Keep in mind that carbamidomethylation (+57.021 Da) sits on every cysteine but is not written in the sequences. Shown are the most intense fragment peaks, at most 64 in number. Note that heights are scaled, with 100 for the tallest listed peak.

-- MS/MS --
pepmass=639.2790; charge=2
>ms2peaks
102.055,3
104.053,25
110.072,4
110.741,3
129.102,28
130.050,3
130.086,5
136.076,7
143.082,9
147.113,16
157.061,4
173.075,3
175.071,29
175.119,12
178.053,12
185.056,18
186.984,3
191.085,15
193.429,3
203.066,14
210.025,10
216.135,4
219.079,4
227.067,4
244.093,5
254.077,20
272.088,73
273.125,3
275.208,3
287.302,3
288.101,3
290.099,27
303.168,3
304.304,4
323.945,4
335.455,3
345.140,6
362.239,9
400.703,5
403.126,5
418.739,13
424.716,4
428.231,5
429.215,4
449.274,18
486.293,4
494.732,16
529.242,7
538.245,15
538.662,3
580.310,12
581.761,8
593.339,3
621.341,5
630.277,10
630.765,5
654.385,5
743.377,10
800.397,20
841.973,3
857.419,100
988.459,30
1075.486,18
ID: DSSMGGYMSSKK
ID confidence: 0.99
Runners-up: n/a
Elemental formula: C51H84N14O20S2
Theoretical neutral mass: 1276.5428 Da
Precursor mass error: +0.5 ppm
Backbone bonds with an ion: 11 of 11
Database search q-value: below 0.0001
Neutral mass: 1276.543 Da
Residues the ladder does not order: none
Peak annotations:
ion	m/z
imm(M)	104.05
y1-18	129.10
y1-17	130.09
imm(Y)	136.08
y1	147.11
a2	175.07
b2-18	185.06
SM-28 internal	191.09
b2	203.07
SK internal	216.14
SM internal	219.08
b3-18	272.09
y2	275.21
b3	290.10
SSK internal	303.17
y3	362.24
y7^2	400.70
b4-18	403.13
y8^2	429.22
y4	449.27
y9^2	494.73
y10-18^2	529.24
y10^2	538.25
y5	580.31
y11^2	581.76
parent-18^2	630.28
parent-17^2	630.77
y6	743.38
y7	800.40
y8	857.42
y9	988.46
y10	1075.49

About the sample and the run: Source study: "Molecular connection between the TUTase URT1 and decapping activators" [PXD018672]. Species sampled: Arabidopsis thaliana. Arabidopsis plants expressing tagged URT1 or a mutant form (m1URT1) were used for immunoprecipitation with formaldehyde crosslinking, followed by LC-MS/MS to find URT1 interacting proteins. Tagged-URT1 pull-downs were compared with control pull-downs from Col-0 or GFP-only plants. Enzyme: trypsin.